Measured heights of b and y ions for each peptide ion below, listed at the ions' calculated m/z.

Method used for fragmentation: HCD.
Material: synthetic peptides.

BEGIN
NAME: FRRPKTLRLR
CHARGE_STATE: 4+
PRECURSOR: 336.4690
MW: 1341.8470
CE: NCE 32
n	Peak m/z	abundance	annotation
1	175.1190	100	y1
2	230.6426	36	b3^2
3	279.1977	7	y4^2
4	288.2030	40	y2
5	295.1994	16	y7^3
6	304.1768	10	b2
7	329.7216	36	y5^2
8	343.2165	8	b5^2
9	352.5577	19	b8^3
10	393.7690	29	y6^2
11	442.2954	57	y7^2
12	450.2823	21	b7^2
13	557.3307	5	b4
14	598.3965	4	y9^2
END

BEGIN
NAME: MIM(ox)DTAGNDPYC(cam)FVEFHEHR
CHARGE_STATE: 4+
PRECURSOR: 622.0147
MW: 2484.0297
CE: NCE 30
n	Peak m/z	abundance	annotation
1	175.1190	21	y1
2	245.1318	16	b2
3	312.1779	17	y2
4	392.1672	13	b3
5	441.2205	13	y3
6	477.2330	6	y7^2
7	507.5628	49	y11^3
8	545.9052	6	y12^3
9	550.7672	15	y8^2
10	578.2794	14	y4
11	608.2418	23	b5
12	630.7826	67	y9^2
13	712.3142	41	y10^2
14	725.3478	17	y5
15	760.8406	100	y11^2
16	854.3904	24	y6
17	953.4588	15	y7
18	1100.5272	15	y8
19	1260.5579	5	y9
END

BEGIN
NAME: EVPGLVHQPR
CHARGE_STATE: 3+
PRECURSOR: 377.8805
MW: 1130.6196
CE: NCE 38
n	Peak m/z	abundance	annotation
1	136.5895	1	y2^2
2	175.1190	31	y1
3	229.1183	4	b2
4	269.1483	43	y4^2
5	272.1717	70	y2
6	318.6824	13	y5^2
7	375.2245	3	y6^2
8	400.2303	43	y3
9	403.7352	12	y7^2
10	452.2616	4	y8^2
11	537.2892	100	y4
12	636.3576	49	y5
13	732.4039	1	b7
14	749.4417	10	y6
15	806.4631	38	y7
END

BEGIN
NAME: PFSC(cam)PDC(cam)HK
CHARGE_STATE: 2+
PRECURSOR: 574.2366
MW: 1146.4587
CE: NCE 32
n	Peak m/z	abundance	annotation
1	147.1128	19	y1
2	245.1284	36	b2
3	284.1717	27	y2
4	332.1605	16	b3
5	444.2024	24	y3
6	492.1911	9	b4
7	501.1838	5	b8^2
8	525.7102	11	y8^2
9	656.2820	58	y5
10	704.2708	4	b6
11	816.3127	18	y6
12	903.3447	100	y7
13	1050.4132	42	y8
END

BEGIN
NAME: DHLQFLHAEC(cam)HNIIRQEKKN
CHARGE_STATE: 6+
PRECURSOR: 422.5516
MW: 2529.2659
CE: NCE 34
n	Peak m/z	abundance	annotation
1	127.0502	1	b2^2
2	131.0815	1	y2^2
3	133.0608	29	y1
4	253.0931	100	b2
5	261.1557	10	y2
6	366.1772	28	b3
7	389.2507	2	y3
8	401.7301	2	y6^2
9	427.2458	6	y10^3
10	446.2272	3	b7^2
11	458.2722	8	y7^2
12	480.5894	5	y11^3
13	481.7458	1	b8^2
14	494.2358	9	b4
15	514.8142	9	y8^2
16	523.6036	3	y12^3
17	547.2826	8	y13^3
18	571.8356	9	y9^2
19	592.9689	7	y14^3
20	640.3651	4	y10^2
21	641.3042	3	b5
22	646.3519	2	y5
23	720.3804	2	y11^2
24	754.3882	5	b6
25	820.4203	2	y13^2
END

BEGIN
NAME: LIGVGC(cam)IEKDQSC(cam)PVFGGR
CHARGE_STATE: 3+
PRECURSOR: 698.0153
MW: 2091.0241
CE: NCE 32
n	Peak m/z	abundance	annotation
1	175.1190	41	y1
2	227.1754	64	b2
3	232.1404	11	y2
4	284.1969	57	b3
5	289.1619	34	y3
6	316.6794	9	y6^2
7	396.6947	4	y7^2
8	436.2303	49	y4
9	485.7731	30	b9^2
10	535.2987	13	y5
11	543.2866	13	b10^2
12	600.3174	5	b6
13	607.3159	6	b11^2
14	625.8010	15	y11^2
15	632.3515	100	y6
16	690.3223	10	y12^2
17	746.8643	8	y13^2
18	792.3821	26	y7
19	826.8796	9	y14^2
20	855.3903	40	y15^2
21	879.4141	24	y8
22	933.4353	56	y17^2
23	1007.4727	19	y9
24	1085.5659	7	b10
25	1122.4996	28	y10
26	1250.5946	12	y11
27	1379.6372	15	y12
END

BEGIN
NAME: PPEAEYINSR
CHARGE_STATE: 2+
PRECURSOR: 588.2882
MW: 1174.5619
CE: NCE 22
n	Peak m/z	abundance	annotation
1	175.1190	1	y1
2	195.1128	3	b2
3	262.1510	1	y2
4	324.1554	4	b3
5	376.1939	2	y3
6	395.1925	3	b4
7	489.2780	5	y4
8	491.2354	1	y8^2
9	524.2351	5	b5
10	539.7618	100	y9^2
11	652.3413	9	y5
12	687.2985	2	b6
13	781.3839	6	y6
14	800.3825	2	b7
15	852.4210	13	y7
16	981.4636	10	y8
17	1001.4575	1	b9
18	1078.5164	21	y9
END

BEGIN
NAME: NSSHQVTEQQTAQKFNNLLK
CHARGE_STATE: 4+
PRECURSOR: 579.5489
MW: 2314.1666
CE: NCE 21
n	Peak m/z	abundance	annotation
1	147.1128	5	y1
2	202.0822	27	b2
3	260.1969	3	y2
4	277.6195	6	b5^2
5	327.1537	20	b6^2
6	377.6776	30	b7^2
7	435.5822	6	y11^3
8	438.7687	4	y7^2
9	442.1989	19	b8^2
10	478.2684	18	y12^3
11	502.7980	8	y8^2
12	506.2281	30	b9^2
13	521.2826	14	y13^3
14	538.3166	32	y9^2
15	554.2318	9	b5
16	554.9651	28	y14^3
17	570.2574	27	b10^2
18	587.9880	4	y15^3
19	588.8404	100	y10^2
20	601.3668	4	y5
21	620.7812	5	b11^2
22	652.8697	90	y11^2
23	676.3605	7	y17^3
24	705.3712	96	y18^3
25	716.8990	71	y12^2
26	734.3818	90	y19^3
27	748.4352	4	y6
28	754.3478	17	b7
29	781.4203	73	y13^2
30	831.9441	47	y14^2
31	881.4783	6	y15^2
32	883.3904	10	b8
END

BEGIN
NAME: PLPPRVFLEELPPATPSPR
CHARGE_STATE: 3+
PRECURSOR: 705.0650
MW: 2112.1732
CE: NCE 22
n	Peak m/z	abundance	annotation
1	175.1190	1	y1
2	211.1441	19	b2
3	308.1969	1	b3
4	363.2007	2	y7^2
5	411.7271	100	y8^2
6	456.2565	3	y4
7	468.2691	4	y9^2
8	525.3107	2	b9^2
9	532.7904	1	y10^2
10	557.3042	1	y5
11	589.8320	25	b10^2
12	597.3117	1	y11^2
13	628.3413	1	y6
14	646.3741	41	b11^2
15	694.9005	8	b12^2
16	725.3940	18	y7
17	822.4468	55	y8
18	829.4692	1	b15^2
19	903.4991	2	y16^2
20	952.0255	40	y17^2
21	1178.6569	6	b10
22	1291.7408	21	b11
END

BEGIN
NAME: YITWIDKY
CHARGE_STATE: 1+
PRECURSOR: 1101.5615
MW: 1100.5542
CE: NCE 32
n	Peak m/z	abundance	annotation
1	277.1547	62	b2
2	310.1761	29	y2
3	378.2024	100	b3
4	425.2031	38	y3
5	538.2871	26	y4
6	564.2817	29	b4
7	677.3657	11	b5
8	724.3665	24	y5
9	792.3926	6	b6
10	825.4141	29	y6
11	920.4876	6	b7
12	938.4982	8	y7
END

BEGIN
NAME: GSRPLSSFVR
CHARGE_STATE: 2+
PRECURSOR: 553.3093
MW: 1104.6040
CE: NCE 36
n	Peak m/z	abundance	annotation
1	145.0608	6	b2
2	175.1190	43	y1
3	274.1874	2	y2
4	301.1619	29	b3
5	343.1850	1	b7^2
6	403.2320	12	y7^2
7	416.7192	1	b8^2
8	421.2558	2	y3
9	481.2825	3	y8^2
10	508.2878	7	y4
11	511.2987	2	b5
12	524.7985	1	y9^2
13	595.3198	23	y5
14	598.3307	3	b6
15	685.3628	15	b7
16	708.4039	11	y6
17	805.4567	100	y7
18	832.4312	29	b8
19	931.4996	10	b9
END

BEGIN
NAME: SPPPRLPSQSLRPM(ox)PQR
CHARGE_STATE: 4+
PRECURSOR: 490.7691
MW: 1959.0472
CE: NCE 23
n	Peak m/z	abundance	annotation
1	175.1190	1	y1
2	185.0921	10	b2
3	282.1448	1	b3
4	400.2303	1	y3
5	438.2312	1	y11^3
6	457.2555	1	y7^2
7	500.7715	1	y8^2
8	527.9596	1	y13^3
9	560.3105	9	y14^3
10	564.8008	1	y9^2
11	592.6614	100	y15^3
12	608.3168	1	y10^2
13	625.0123	2	y16^3
14	648.3828	1	b6
15	656.8431	1	y11^2
END

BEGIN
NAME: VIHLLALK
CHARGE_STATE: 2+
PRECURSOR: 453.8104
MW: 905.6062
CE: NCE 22
n	Peak m/z	abundance	annotation
1	147.1128	9	y1
2	213.1598	13	b2
3	260.1969	3	y2
4	331.2340	3	y3
5	347.7342	100	y6^2
6	350.2187	14	b3
7	404.2762	13	y7^2
8	444.3181	6	y4
9	463.3027	4	b4
10	557.4021	17	y5
11	576.3868	3	b5
12	647.4239	9	b6
13	694.4610	47	y6
14	760.5080	7	b7
15	807.5451	2	y7
END